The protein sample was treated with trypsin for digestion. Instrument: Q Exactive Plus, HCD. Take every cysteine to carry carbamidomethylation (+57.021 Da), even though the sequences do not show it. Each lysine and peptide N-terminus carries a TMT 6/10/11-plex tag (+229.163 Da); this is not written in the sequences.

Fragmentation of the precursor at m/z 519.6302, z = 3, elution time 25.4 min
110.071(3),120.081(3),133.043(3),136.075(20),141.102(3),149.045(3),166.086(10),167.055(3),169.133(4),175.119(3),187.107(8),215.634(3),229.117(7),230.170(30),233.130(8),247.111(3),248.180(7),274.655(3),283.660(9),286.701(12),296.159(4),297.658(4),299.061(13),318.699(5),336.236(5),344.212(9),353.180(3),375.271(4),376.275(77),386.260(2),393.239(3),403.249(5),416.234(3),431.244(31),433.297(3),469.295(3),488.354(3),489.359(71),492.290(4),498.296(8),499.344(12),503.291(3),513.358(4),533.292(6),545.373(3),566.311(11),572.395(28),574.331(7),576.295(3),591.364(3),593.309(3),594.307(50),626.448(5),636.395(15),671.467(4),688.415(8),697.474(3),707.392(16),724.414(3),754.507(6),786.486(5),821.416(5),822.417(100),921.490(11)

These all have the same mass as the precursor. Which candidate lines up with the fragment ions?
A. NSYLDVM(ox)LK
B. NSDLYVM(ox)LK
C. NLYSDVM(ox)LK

The answer is A. The matched b and y ions number 10 for A, 8 for B and 8 for C.

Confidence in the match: confident
Peak annotations:
ion	m/z
imm. Y	136.08
internal LD	229.12
cleaved tag	230.17
internal VM(ox)	247.11
y3-CH4SO^2	286.70
y3^2	318.70
b1	344.21
y1	376.28
a2	403.25
b2	431.24
y2	489.36
prec-CH4SO^3	498.30
a3	566.31
y3-CH4SO	572.40
b3-H2O	576.30
b3	594.31
y3	636.40
y4-CH4SO	671.47
b4	707.39
y5-CH4SO	786.49
b5	822.42
b6	921.49